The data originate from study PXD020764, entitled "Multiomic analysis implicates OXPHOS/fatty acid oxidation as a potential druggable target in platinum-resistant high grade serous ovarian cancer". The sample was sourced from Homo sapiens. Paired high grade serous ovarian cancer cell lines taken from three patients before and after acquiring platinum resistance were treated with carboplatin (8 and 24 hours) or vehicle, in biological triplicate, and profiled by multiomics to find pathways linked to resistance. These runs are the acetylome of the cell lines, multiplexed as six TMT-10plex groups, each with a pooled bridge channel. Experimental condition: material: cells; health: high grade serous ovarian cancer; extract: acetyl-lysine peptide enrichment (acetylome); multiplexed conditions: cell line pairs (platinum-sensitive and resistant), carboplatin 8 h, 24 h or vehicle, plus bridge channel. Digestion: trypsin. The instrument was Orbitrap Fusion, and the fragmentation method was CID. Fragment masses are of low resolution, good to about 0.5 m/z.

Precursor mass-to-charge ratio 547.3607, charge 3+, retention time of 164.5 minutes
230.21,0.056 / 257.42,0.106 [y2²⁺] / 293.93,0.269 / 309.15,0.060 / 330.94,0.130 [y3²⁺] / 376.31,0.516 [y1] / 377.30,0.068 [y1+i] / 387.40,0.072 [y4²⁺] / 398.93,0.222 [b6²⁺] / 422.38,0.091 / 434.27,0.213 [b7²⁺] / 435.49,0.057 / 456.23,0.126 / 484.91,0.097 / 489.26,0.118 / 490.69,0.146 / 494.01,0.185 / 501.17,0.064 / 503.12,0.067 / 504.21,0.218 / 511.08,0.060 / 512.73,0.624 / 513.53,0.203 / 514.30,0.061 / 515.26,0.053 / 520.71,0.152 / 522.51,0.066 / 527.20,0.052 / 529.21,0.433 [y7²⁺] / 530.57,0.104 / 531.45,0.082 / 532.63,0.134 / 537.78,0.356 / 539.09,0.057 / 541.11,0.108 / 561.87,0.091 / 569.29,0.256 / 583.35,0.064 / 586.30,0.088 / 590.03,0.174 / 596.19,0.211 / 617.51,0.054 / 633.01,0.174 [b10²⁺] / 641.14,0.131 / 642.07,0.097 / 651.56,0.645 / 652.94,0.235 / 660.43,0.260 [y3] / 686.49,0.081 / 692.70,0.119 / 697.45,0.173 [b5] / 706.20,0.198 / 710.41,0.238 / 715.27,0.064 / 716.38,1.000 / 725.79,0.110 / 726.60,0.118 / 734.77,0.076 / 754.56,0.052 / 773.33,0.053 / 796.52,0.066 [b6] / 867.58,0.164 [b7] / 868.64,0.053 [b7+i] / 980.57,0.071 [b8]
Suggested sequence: (+229.16)-AIGLLVAIFHK(+229.16)
Estimated confidence: very high
Molecular formula: C74[13C]8H136N16[15N]2O16
Mass error: +0.7 ppm
Bond coverage: 7 of 10
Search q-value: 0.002
Peptide ends: one end was not made by the enzyme